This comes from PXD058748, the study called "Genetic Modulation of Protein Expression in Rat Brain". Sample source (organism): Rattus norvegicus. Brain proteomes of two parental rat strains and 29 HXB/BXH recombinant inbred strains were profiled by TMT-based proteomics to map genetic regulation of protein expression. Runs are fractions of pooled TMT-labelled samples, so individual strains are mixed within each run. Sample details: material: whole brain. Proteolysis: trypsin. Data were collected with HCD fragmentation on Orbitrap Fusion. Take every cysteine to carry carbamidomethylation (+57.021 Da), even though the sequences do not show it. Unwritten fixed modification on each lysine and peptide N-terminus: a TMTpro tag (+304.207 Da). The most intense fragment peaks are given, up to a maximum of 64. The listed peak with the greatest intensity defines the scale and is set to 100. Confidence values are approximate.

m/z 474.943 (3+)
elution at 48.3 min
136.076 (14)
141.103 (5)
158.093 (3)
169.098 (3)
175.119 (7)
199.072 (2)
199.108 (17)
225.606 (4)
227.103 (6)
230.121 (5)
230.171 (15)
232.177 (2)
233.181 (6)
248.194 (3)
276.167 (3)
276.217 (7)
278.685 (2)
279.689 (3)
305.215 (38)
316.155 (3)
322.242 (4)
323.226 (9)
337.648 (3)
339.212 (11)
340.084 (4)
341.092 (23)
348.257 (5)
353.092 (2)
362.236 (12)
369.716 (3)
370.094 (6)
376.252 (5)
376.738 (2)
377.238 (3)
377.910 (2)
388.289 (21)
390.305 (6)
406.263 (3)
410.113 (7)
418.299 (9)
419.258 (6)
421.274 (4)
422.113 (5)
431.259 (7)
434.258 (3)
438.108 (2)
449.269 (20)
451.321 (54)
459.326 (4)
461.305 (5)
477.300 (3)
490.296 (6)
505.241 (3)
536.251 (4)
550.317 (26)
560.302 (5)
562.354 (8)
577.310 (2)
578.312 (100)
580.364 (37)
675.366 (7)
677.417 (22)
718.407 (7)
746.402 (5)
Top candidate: GSEPAPEK
Assignment confidence: firm, 99%
Formula: C50[13C]14H105N11[15N]4O20; Theoretical neutral mass: 1421.8011 Da; Bond coverage: 7 of 7; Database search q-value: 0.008; Protein match: Small ArfGAP2 (Smap2, A0A8J8XM71); Residues: 155-162
Interpreted peaks: 451.321 y1, 580.364 y2, 677.417 y3, 339.212 y3++, 362.236 b1, 449.269 b2, 578.312 b3, 675.366 b4, 746.402 b5, 562.354 y2-H2O, 431.259 b2-H2O, 560.302 b3-H2O, 421.274 a2, 550.317 a3, 718.407 a5, 141.103 internal PA-CO, 169.098 internal PA, 199.108 internal EP-CO, 227.103 internal EP, 305.215 whole tag